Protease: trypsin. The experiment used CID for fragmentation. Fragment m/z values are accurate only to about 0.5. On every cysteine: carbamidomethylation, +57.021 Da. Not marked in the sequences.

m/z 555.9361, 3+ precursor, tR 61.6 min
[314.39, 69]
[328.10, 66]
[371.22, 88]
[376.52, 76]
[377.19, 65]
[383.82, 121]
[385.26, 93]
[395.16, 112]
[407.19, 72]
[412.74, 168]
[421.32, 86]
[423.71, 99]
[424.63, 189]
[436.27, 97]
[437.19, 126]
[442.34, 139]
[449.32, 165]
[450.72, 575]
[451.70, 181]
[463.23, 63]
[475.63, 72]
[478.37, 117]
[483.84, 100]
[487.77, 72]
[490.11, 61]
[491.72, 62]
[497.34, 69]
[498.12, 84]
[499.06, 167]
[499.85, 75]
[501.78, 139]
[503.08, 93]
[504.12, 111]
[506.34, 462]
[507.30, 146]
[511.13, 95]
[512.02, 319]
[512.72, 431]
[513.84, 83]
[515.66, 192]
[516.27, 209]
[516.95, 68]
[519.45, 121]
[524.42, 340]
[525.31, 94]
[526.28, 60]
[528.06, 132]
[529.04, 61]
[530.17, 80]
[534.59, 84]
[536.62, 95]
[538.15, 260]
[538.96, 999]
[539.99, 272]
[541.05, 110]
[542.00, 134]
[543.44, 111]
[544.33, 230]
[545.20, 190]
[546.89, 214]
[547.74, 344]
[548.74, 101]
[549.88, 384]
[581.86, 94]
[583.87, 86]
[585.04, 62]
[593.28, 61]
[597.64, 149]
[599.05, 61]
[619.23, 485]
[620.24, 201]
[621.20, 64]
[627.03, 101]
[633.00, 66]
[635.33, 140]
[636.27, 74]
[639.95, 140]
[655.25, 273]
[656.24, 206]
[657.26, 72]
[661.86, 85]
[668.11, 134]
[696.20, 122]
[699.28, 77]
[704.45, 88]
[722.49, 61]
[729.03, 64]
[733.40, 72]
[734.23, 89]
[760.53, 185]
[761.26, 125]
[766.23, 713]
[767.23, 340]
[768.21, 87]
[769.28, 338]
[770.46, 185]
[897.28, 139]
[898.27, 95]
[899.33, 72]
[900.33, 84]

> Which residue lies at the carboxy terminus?
Lysine [K].

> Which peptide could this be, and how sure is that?
SHIFAVNMFDDIEK - very strong

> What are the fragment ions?
766.23 = y6 | 450.72 = b8^2 | 619.23 = y5 | 506.34 = y8^2 | 549.88 = p-H2O^3 | 767.23 = y6 13C | 524.42 = b9^2 | 769.28 = b7 | 655.25 = b6 | 620.24 = y5 13C | 770.46 = b7 13C | 760.53 = b13^2 | 449.32 = y7^2 | 897.28 = y7 | 504.12 = y4 | 898.27 = y7 13C | 581.86 = b10^2 | 385.26 = b7^2 | 900.33 = b8

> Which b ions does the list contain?
b6, b7, b8, b9, b10 and b13.

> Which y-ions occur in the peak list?
y4, y5, y6, y7 and y8.